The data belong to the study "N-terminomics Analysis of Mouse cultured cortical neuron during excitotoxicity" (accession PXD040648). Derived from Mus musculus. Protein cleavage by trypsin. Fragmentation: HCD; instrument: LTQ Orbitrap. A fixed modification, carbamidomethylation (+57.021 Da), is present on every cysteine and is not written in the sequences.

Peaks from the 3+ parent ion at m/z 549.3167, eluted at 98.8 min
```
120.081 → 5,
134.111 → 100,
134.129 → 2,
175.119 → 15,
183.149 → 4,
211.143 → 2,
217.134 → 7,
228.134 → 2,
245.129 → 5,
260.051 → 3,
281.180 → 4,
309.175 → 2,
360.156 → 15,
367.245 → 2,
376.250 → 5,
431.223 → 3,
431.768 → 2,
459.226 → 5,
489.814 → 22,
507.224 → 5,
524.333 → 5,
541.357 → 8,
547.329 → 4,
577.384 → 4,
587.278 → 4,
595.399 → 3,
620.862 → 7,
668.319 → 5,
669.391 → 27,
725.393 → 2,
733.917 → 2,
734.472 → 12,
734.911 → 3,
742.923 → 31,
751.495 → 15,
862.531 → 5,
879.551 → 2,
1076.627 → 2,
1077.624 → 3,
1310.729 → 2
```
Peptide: [+32.0564]-EFPFDVQPIPLRR
Posterior probability: 90%
Elemental formula: C78H116[2H]4N20O19 | Calculated monoisotopic mass: 1644.9290 Da | Mass error: -0.4 ppm | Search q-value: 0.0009 | Source protein: Axin interactor, dorsalization-associated protein (Aida, Q8C4Q6) | Protein positions: 107-119 | Precursor neutral mass: 1644.928 Da | Stretches of unproven order: P8-I9, P10-R12
Matched peaks:
```
120.081 → 5 <imm(F)>,
134.111 → 100 <a1>,
134.129 → 2 <unknown>,
175.119 → 15 <y1>,
183.149 → 4 <internal PI-CO>,
211.143 → 2 <internal PI>,
217.134 → 7 <internal FP-CO>,
228.134 → 2 <internal VQ>,
245.129 → 5 <internal FP>,
260.051 → 3 <unknown>,
281.180 → 4 <a2>,
309.175 → 2 <b2>,
360.156 → 15 <internal PFD>,
367.245 → 2 <internal PLR>,
376.250 → 5 <y6²⁺>,
431.223 → 3 <unknown>,
431.768 → 2 <y7-NH3²⁺>,
459.226 → 5 <internal PFDV>,
489.814 → 22 <y8²⁺>,
507.224 → 5 <internal FPFD>,
524.333 → 5 <y4-NH3>,
541.357 → 8 <y4>,
547.329 → 4 <y9²⁺>,
577.384 → 4 <internal PIPLR>,
587.278 → 4 <internal PFDVQ>,
595.399 → 3 <unknown>,
620.862 → 7 <y10²⁺>,
668.319 → 5 <b5>,
669.391 → 27 <y11²⁺>,
725.393 → 2 <unknown>,
733.917 → 2 <y12-H2O²⁺>,
734.472 → 12 <y6-NH3>,
734.911 → 3 <unknown>,
742.923 → 31 <y12²⁺>,
751.495 → 15 <y6>,
862.531 → 5 <y7-NH3>,
879.551 → 2 <y7>,
1076.627 → 2 <y9-NH3>,
1077.624 → 3 <y9-NH3 iso1>,
1310.729 → 2 <unknown>
```